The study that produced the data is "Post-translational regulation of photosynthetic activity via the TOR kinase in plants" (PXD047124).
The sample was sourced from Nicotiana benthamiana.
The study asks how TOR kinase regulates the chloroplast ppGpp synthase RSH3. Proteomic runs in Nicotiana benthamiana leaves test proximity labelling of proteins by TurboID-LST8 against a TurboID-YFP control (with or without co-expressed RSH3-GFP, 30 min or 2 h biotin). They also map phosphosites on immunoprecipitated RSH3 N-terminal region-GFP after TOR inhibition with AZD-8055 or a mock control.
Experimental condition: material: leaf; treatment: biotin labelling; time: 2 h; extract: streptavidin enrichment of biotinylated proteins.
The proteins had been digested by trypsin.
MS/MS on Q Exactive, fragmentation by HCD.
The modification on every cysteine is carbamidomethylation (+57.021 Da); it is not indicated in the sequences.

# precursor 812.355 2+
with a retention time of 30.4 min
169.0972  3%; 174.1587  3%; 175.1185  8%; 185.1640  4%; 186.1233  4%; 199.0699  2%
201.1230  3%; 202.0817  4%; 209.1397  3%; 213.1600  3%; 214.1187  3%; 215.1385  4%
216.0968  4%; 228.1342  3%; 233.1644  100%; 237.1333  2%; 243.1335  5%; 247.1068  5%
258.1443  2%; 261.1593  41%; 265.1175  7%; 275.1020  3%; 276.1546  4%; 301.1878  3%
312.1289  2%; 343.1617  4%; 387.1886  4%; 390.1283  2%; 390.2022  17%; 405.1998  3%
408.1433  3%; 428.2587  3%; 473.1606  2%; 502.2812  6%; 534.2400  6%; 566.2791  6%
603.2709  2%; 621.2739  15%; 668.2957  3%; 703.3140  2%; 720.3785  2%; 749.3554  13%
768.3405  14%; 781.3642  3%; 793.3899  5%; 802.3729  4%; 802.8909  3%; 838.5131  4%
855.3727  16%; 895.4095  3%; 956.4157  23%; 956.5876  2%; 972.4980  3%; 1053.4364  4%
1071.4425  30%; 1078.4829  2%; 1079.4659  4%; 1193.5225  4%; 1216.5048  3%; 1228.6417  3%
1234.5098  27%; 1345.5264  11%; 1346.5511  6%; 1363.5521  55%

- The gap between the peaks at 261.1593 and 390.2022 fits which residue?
  The peaks are 129.0429 apart, matching glutamate (E) with residue mass 129.0426.

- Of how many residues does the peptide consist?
  Number of residues: 13.

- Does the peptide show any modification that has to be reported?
  No.

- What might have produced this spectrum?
  FIEYDTSFSEEEK (confident)

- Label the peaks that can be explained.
  215.1385 → IE-CO internal
233.1644 → a2
243.1335 → IE internal
258.1443 → y2-H2O
261.1593 → b2
276.1546 → y2
387.1886 → y3-H2O
390.2022 → b3
405.1998 → y3
534.2400 → y4
621.2739 → y5
668.2957 → b5
768.3405 → y6
855.3727 → y7
956.4157 → y8
1053.4364 → y9-H2O
1071.4425 → y9
1216.5048 → y10-H2O
1234.5098 → y10
1363.5521 → y11

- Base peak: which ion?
  What appears at m/z 233.1644 is a2, namely the first 2 residues (FI), charge 1+, minus CO.

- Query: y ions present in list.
  y2, y3, y4, y5, y6, y7, y8, y9, y10 and y11.